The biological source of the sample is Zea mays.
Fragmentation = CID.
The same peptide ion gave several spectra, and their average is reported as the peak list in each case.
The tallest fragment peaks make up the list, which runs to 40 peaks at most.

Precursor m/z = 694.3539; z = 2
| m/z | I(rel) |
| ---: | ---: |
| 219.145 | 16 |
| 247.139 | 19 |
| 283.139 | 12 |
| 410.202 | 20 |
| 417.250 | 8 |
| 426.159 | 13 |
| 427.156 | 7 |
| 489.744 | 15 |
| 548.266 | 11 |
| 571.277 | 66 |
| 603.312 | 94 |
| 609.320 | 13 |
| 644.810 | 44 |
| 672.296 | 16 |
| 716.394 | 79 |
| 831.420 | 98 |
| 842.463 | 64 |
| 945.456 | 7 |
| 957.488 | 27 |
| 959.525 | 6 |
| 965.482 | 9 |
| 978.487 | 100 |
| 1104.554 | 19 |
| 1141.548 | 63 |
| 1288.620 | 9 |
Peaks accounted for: y3 +NKR (417.250), y5 +GE (603.312), y6 +I (716.394), y7 +D (831.420), y8 +F (978.487), y8++ (489.744), y9 +Y (1141.548), y9++ (571.277), y10 +F (1288.620), y10++ (644.810), b2 +VF (247.139), b3 +Y (410.202), b5 +FD (672.296), a2 (219.145), YFD internal (426.159), YFD internal iso1 (427.156)
Best match: VFYFDIGENKR (0.99)
Molecular formula: C65H94N16O18
Monoisotopic mass: 1386.6932 Da
Bonds covered: 7 of 10
Order not fixed by the main ion series: G7-E8, N9-R11